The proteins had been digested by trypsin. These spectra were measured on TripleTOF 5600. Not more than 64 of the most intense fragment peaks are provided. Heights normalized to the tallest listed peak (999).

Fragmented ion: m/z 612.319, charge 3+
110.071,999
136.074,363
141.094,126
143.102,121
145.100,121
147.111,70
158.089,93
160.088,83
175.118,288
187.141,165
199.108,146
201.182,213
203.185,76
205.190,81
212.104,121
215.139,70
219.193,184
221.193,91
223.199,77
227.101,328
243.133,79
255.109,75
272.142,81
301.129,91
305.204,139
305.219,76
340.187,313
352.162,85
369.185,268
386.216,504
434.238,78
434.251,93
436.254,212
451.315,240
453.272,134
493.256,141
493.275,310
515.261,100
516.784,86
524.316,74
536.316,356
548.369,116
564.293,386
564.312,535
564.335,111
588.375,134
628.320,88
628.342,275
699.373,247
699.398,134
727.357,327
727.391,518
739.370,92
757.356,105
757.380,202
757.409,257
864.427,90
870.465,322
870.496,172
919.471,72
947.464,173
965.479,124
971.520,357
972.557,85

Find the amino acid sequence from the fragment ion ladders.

Taking the precursor at m/z 612.319 with its charge of 3+, we get a neutral mass of 1833.935 Da.

y ladder, read from the C-terminal end, beginning with water plus a proton (19.018):
y1 175.118: +156.100 = R
y3 386.216: +211.098 = a gap, perhaps N + P
y4 515.261: +129.045 = E
y5 628.342: +113.081 = L/I
y6 757.380: +129.038 = E
y7 870.465: +113.085 = L/I
y8 971.520: +101.055 = T
From the last y ion to the whole peptide (MH+): 863.42 = a gap, not read here

Start at 1.007 (a proton) and follow the b series from the N-terminus:
b1 436.254: +435.247 = M with the terminal +304.21
b2 493.275: +57.021 = G
b3 564.312: +71.037 = A
b5 864.427: +300.115 = a gap, perhaps H + Y, or N + W
b6 965.479: +101.052 = T

From these steps alone: [iTRAQ8plex]-MGA[300.115]TLELE[211.098]R. L = Leu or Ile.

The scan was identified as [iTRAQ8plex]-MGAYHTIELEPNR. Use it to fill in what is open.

YH weighs 300.122, for the gap of 300.115.
PN weighs 211.096, for the gap of 211.098.
Total: 1833.935 Da calculated, 1833.935 Da from the precursor.

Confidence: 99%
Peak assignments: Imm-H (110.071), Imm-Y (136.074), y1 (175.118), int. EP-CO (199.108), int. PN (212.104), int. TI (215.139), int. EP (227.101), int. IE (243.133), int. YH (301.129), int. LEP (340.187), y3-NH3 (369.185), y3 (386.216), b1 (436.254), b2 (493.275), y4 (515.261), a3 (536.316), b3 (564.312), y5 (628.342), y6-H2O (739.370), y6 (757.380), b5 (864.427), y7 (870.465), b6-H2O (947.464), b6 (965.479), y8 (971.520)